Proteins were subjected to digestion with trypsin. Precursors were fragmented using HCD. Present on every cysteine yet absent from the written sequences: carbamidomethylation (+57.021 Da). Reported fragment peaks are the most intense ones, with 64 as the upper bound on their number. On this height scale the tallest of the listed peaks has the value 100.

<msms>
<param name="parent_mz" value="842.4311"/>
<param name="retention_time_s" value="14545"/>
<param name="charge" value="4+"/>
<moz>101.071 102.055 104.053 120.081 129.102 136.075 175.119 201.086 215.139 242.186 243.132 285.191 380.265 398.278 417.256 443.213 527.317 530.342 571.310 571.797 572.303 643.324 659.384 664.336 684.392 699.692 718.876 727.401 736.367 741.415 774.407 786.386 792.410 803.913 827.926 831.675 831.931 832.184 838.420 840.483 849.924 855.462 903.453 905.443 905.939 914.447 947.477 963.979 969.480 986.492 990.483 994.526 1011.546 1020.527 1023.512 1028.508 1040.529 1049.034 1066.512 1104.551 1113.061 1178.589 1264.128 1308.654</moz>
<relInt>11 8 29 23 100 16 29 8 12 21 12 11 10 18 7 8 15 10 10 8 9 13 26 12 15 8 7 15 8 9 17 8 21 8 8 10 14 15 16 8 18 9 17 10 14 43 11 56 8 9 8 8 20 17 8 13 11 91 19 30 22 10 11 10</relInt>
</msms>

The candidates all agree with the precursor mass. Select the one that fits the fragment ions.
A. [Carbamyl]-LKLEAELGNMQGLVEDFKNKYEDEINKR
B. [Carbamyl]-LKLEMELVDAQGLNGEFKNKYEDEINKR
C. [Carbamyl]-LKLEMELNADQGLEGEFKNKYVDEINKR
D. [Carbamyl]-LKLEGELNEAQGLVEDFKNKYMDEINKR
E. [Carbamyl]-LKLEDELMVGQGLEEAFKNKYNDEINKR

Answer: A

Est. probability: 0.99
Explained peaks: 129.10: a1+ | 1049.03: y17++ | 963.98: y15++ | 914.45: y14++ | 1104.55: y18-NH3++ | 175.12: y1+ | 104.05: M immonium | 659.38: y5+ | 120.08: F immonium | 1113.06: y18++ | 792.41: y12++ | 242.19: internal KL | 1011.55: b9+ | 1066.51: y8+ | 849.92: y13++ | 398.28: b3+ | 774.41: y6+ | 1020.53: y16++ | 903.45: y7+ | 136.08: Y immonium | 527.32: b4+ | 727.40: b6+ | 905.94: y14-NH3++ | 215.14: internal LE-CO | 664.34: b12++ | 243.13: internal LE | 285.19: b2+ | 1040.53: y17-NH3++ | 101.07: Q immonium | 1264.13: y21++ | 947.48: y24+++ | 380.27: b3-H2O+ | 1178.59: y19++ | 1308.65: y10+ | 905.44: y14-H2O++ | 530.34: y4+ | 572.30: b10++ isotope | 201.09: internal EA | 840.48: b7+ | 443.21: internal LEAE | 571.80: b10++ | 699.69: y17+++ | 990.48: y25+++ | 994.53: b9-NH3+ | 102.06: E immonium | 417.26: y3+ | 718.88: y11++